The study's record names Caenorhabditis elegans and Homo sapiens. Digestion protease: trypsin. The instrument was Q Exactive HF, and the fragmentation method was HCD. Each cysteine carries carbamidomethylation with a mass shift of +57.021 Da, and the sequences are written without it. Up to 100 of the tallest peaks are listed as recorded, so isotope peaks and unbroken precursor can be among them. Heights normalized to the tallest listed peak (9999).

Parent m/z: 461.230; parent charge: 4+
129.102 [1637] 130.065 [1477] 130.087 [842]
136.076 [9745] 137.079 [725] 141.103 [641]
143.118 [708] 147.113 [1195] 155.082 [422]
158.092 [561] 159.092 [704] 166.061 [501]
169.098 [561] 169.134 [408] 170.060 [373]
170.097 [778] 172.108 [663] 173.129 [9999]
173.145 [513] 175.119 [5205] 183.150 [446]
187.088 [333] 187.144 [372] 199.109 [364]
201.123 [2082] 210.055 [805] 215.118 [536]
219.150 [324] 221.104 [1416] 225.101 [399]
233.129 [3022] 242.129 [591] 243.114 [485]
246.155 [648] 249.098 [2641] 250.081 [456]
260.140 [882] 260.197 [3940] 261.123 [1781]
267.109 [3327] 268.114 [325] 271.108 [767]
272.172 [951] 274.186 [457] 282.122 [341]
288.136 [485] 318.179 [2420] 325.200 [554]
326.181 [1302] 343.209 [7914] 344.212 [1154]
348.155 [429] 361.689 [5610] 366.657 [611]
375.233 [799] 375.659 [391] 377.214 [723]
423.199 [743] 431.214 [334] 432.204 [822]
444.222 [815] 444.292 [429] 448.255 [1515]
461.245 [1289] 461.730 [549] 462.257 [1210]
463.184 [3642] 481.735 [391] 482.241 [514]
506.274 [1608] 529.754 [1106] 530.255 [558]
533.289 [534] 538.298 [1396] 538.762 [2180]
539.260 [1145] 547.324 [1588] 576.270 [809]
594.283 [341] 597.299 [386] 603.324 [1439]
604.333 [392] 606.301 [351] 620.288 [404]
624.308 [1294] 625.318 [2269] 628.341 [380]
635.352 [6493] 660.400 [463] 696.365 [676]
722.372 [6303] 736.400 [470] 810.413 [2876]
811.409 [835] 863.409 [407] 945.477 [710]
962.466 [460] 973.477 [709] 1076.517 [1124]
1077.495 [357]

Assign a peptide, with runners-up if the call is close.
EHPDRDLVNYPYPAR
Probability: 0.99

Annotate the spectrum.
y1 175.119, y2 246.155, y3 343.209, y3++ 172.108, y4 506.274, y5 603.324, b2 267.109, b6++ 375.659, b7 863.409, b7++ 432.204, b8 962.466, b8++ 481.735, b9 1076.517, b9++ 538.762, b10++ 620.288, y1-NH3 158.092, y3-H2O 325.200, y3-NH3 326.181, b2-H2O 249.098, b6-H2O++ 366.657, b7-H2O++ 423.199, b9-H2O++ 529.754, int. PDRDL 597.299, int. PDRDLV 696.365, Y immonium 136.076, Y immonium iso1 137.079, b2 iso1 268.114, y3 iso1 344.212, b9-H2O++ iso1 530.255, b9++ iso1 539.260, y5 iso1 604.333